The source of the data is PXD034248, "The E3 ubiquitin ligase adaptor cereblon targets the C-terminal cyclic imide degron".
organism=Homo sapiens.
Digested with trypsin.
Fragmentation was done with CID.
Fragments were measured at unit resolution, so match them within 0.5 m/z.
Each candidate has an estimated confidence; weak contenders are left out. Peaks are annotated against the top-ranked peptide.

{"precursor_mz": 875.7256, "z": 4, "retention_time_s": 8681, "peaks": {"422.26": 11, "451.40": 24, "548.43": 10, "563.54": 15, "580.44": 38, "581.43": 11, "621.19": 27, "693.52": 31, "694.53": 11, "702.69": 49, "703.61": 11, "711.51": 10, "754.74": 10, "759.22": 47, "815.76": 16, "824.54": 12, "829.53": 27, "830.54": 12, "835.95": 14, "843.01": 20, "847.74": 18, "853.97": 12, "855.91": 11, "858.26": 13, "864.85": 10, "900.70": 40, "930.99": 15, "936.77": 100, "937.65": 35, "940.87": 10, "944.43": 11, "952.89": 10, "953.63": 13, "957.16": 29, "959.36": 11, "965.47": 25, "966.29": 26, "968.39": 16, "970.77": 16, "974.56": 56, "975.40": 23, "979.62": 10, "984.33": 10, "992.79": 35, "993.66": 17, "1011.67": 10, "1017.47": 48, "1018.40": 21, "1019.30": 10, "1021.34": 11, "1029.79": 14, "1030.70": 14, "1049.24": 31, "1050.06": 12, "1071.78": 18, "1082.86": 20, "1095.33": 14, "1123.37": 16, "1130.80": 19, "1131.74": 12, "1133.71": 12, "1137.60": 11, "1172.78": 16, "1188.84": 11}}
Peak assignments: 974.56 (b22^3), 702.69 (y6^2), 1017.47 (b23^3), 759.22 (y7^2), 580.44 (y2), 992.79 (b17^2), 1049.24 (b18^2), 693.52 (y3), 621.19 (y5^2), 451.40 (y1), 1130.80 (b19^2), 1123.37 (y13^2), 815.76 (y8^2), 1172.78 (y14^2), 563.54 (y4^2 or y2-NH3), 581.43 (y2 13C), 694.53 (y3 13C), 548.43 (b5-H2O)
First choice: VHTVEDYQAIVDAEWNILYDK[+304.2071]LEK[+304.2071] (90%)
Mods: a TMTpro tag on K21 and a TMTpro tag on K24
Monoisotopic mass: 3498.8532 Da
Explained intensity: 38%
Backbone bonds with an ion: 9 of 23
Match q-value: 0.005
Observed mass: 3498.873 Da
Order not fixed by the main ion series: V1-I10, D12-N16, D20-K21